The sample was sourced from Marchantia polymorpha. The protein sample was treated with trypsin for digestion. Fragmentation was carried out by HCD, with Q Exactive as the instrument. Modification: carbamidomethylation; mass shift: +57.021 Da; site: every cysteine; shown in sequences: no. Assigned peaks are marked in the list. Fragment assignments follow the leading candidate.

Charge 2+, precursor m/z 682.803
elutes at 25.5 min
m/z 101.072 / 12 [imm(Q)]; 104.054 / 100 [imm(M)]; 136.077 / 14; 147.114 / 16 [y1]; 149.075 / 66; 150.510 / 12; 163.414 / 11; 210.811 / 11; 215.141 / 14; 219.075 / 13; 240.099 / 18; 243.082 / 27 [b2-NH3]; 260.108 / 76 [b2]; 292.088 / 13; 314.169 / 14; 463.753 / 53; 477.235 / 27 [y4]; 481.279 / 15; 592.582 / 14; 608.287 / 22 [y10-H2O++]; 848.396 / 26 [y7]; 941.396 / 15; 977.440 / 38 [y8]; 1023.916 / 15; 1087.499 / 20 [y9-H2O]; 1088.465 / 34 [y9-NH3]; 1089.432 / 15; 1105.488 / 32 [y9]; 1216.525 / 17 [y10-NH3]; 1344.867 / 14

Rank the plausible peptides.
MQQEEELNTDK, very high

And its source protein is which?
Kinesin motor domain-containing protein (AXG93_2490s1000, A0A176W768), residues 283 to 293.

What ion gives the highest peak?
m/z 104.054 = imm(M); the immonium ion of methionine.

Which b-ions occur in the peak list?
b2.

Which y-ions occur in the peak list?
y1, y4, y7, y8 and y9.